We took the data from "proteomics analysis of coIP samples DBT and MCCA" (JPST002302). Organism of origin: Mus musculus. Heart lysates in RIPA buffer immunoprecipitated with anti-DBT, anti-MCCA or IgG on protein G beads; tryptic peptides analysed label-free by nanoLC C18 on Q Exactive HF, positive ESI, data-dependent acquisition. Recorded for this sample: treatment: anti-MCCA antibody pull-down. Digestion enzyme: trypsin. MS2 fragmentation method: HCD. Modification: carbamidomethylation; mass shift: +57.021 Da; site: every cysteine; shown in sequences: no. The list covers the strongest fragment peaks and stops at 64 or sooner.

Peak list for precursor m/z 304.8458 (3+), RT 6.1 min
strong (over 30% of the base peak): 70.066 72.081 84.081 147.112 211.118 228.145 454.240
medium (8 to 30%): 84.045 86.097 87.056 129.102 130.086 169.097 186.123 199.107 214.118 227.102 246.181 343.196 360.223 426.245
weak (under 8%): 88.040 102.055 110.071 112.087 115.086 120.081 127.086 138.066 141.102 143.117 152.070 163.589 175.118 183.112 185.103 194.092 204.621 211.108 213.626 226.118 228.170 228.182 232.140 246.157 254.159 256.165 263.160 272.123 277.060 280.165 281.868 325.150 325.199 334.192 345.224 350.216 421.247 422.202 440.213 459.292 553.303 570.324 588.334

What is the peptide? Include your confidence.
- ARPEVNVK | confident, 99%

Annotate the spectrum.
- 147.112: y1 +K
- 246.181: y2 +V
- 360.223: y3 +N
- 459.292: y4 +V
- 588.334: y5 +E
- 343.196: y6++ +P
- 421.247: y7++ +R
- 228.145: b2 +AR
- 325.199: b3 +P
- 454.240: b4 +E
- 553.303: b5 +V
- 129.102: y1-H2O
- 130.086: y1-NH3
- 228.170: y2-H2O
- 570.324: y5-H2O
- 334.192: y6-H2O++
- 211.118: b2-NH3
- 426.245: a4
- 186.123: internal-VN-CO
- 199.107: internal-PE-CO
- 214.118: internal-VN
- 227.102: internal-PE
- 254.159: internal-RP
- 440.213: internal-PEVN
- 70.066: Imm-P
- 72.081: Imm-V
- 84.045: Imm-E-H2O
- 84.081: Imm-K-NH3
- 87.056: Imm-N
- 102.055: Imm-E
- 112.087: Imm-R-NH3

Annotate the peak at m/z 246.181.
Peak m/z 246.181 -> y2: the last 2 residues (VK), charge 1+.

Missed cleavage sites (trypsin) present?
No missed cleavages.

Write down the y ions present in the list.
y1, y2, y3, y4, y5, y6 and y7.

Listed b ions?
b2, b3, b4 and b5.